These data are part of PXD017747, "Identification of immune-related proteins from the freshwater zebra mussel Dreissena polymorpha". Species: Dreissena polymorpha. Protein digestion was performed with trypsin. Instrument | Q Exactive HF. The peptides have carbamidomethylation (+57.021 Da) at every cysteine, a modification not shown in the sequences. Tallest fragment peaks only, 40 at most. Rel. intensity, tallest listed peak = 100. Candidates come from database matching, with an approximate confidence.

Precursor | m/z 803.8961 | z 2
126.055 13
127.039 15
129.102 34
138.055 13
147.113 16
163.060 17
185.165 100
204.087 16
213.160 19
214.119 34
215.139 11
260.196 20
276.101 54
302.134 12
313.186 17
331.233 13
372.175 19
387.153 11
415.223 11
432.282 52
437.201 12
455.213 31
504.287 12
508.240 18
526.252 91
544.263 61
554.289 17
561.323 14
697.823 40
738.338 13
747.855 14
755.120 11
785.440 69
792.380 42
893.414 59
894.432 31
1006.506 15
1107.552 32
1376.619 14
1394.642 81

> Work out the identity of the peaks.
[(129.102, "y1-H2O"), (147.113, "y1"), (185.165, "a2"), (213.160, "b2"), (387.153, "VGDD internal"), (504.287, "y4"), (554.289, "y9++"), (697.823, "y12++"), (738.338, "y13-H2O++"), (792.380, "y6"), (893.414, "y7"), (1006.506, "y8"), (1107.552, "y9"), (1376.619, "y12-H2O"), (1394.642, "y12")]

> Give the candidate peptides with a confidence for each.
LVGDDTLTCQSNRK, 0.99